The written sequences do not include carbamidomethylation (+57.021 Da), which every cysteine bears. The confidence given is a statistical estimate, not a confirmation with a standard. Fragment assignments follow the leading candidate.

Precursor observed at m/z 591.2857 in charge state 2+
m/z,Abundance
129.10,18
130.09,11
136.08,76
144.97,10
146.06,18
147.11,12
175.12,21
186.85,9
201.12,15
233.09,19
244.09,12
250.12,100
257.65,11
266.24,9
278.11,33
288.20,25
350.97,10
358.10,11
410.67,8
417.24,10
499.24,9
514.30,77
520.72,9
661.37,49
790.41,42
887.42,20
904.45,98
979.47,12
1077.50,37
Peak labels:
- y1, 175.12
- y2, 288.20
- y3, 417.24
- y4, 514.30
- y4(2+), 257.65
- y5, 661.37
- y6, 790.41
- y7, 904.45
- b2, 278.11
- y7-NH3, 887.42
- a2, 250.12
- internal NE, 244.09
- immonium Y, 136.08
Best match: NYNEFPELR 0.99
Modified residues: none
Chemical formula: C53H76N14O17
Monoisotopic mass: 1180.5513 Da
Matched intensity: 72%
Backbone bonds with an ion: 7 of 8
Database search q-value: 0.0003
Residues the ladder does not order: N1-Y2

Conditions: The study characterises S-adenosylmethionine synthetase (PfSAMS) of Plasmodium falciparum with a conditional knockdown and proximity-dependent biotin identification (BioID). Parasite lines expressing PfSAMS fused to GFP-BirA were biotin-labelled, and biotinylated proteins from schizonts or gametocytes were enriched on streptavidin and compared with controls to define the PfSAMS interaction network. Experimental condition: organism: Plasmodium falciparum; strain: NF54; extract: streptavidin pull-down of biotinylated proteins; method: nanoLC-MS/MS Orbitrap Exploris 480 DDA positive mode. Digestion: trypsin. For these spectra the fragmentation method was HCD.